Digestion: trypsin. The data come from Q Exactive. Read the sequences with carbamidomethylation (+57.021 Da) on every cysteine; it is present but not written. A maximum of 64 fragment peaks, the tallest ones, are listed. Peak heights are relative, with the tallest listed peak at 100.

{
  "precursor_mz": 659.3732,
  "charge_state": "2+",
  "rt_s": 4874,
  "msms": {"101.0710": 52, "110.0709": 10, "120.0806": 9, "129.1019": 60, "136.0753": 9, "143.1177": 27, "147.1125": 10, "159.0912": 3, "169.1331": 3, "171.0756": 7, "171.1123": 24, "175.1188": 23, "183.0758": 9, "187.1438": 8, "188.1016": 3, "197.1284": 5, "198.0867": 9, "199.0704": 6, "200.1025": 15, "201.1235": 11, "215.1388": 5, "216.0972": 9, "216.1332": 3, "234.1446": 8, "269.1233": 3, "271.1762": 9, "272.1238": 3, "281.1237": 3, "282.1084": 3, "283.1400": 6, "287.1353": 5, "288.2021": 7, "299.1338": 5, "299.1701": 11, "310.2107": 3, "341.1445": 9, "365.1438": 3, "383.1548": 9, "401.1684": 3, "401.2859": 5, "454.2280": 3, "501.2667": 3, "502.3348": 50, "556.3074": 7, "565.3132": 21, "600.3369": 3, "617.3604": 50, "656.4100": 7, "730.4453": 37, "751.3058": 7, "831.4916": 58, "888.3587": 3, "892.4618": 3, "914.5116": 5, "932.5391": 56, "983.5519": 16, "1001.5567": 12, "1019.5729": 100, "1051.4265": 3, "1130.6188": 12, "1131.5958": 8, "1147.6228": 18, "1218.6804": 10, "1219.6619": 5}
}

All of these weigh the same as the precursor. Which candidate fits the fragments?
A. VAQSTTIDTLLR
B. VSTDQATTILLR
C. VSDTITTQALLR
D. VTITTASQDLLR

Final answer: A, VAQSTTIDTLLR.

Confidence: high
Peak assignments:
y9 1019.5729
y7 831.4916
y8 932.5391
immonium Q 101.0710
y5 617.3604
y4 502.3348
y6 730.4453
a2 143.1177
b2 171.1123
y1 175.1188
y10-18^2 565.3132
y10 1147.6228
internal-AQ 200.1025
y9-18 1001.5567
b3 299.1701
internal-QS 216.0972
a3 271.1762
internal-QS-18 198.0867
internal-TI-28 187.1438
y2 288.2021
internal-TI 215.1388
y3 401.2859
internal-AQS 287.1353
internal-TI-18 197.1284
internal-QS-28 188.1016
internal-AQS-18 269.1233
y5-17 600.3369